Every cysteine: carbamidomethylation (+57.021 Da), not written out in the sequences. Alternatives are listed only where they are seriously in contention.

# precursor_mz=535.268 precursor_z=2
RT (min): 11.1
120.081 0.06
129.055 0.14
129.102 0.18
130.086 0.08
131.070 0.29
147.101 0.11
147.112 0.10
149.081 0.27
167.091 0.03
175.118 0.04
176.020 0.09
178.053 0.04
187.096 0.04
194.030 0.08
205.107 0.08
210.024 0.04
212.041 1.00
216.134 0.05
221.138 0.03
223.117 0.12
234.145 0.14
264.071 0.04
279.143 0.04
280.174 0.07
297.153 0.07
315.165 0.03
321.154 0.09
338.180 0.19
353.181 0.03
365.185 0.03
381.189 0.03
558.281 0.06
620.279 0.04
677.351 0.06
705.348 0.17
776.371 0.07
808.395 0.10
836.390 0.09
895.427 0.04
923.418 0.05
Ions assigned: immonium F 120.081, y(1)-H2O+ 129.102, y(1)-NH3+ 130.086, y(1)+ 147.112, y(2)-H2O+ 216.134, y(2)+ 234.145, b(6)++ 353.181, y(3)+ 365.185, b(5)+ 558.281, a(6)+ 677.351, b(6)+ 705.348, a(7)+ 808.395, b(7)+ 836.390, a(8)+ 895.427, b(8)+ 923.418
Best candidate: IRCGAFMSK
ID confidence: very strong, 99%
Modified residues: only the fixed ones
Share of listed intensity explained: 29%
Cleavages seen: 4 of 8
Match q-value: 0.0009
Organism: Mus musculus
Observed mass: 1068.521 Da
Order not fixed by the main ion series: I1-A5

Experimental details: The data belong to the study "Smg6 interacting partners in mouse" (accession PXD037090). This one is from Mus musculus. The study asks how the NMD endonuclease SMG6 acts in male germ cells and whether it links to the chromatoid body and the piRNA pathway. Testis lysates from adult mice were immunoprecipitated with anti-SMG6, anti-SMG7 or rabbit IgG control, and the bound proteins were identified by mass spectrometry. The sample: material: testis lysate; treatment: immunoprecipitation with anti-SMG7. Enzyme: trypsin. Instrument: LTQ Orbitrap Elite; fragmentation: HCD.